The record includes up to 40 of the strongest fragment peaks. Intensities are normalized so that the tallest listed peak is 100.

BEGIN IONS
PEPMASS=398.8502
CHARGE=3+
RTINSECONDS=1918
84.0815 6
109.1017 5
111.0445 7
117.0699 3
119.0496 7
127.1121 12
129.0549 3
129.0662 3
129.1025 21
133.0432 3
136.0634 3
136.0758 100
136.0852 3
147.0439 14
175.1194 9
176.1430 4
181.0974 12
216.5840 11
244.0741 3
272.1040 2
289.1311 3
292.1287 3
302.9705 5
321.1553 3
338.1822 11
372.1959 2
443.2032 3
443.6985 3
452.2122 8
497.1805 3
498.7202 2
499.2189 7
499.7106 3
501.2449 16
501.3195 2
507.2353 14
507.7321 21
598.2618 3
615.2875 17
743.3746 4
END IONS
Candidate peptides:
* YQC(cam)KNYYR (confidence 99%)
PTMs: carbamidomethylation on C3 | Molecular formula: C53H75N15O15S | Precursor mass error: -0.0 ppm | Backbone bonds with an ion: 6 of 7 | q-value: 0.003 | Observed mass: 1193.529 Da | Residues the ladder does not order: Y1-Q2
Explained peaks: 84.0815 [imm(K-NH3)], 133.0432 [imm(C(cam))], 136.0758 [imm(Y)], 175.1194 [y1], 289.1311 [C(cam)K internal], 292.1287 [b2], 321.1553 [y2-NH3], 338.1822 [y2], 372.1959 [y5++], 443.6985 [y6-NH3++], 452.2122 [y6++], 501.2449 [y3], 507.7321 [y7-NH3++], 598.2618 [y4-NH3], 615.2875 [y4]

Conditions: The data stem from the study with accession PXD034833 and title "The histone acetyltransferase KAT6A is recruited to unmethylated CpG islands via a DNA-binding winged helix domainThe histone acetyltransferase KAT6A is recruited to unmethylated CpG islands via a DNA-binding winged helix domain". The specimen is from Homo sapiens. Sample details: strain: HEK293; material: cells; extract: FLAG immunoprecipitation. The proteins were cleaved with trypsin. Acquisition: HCD on Q Exactive HF.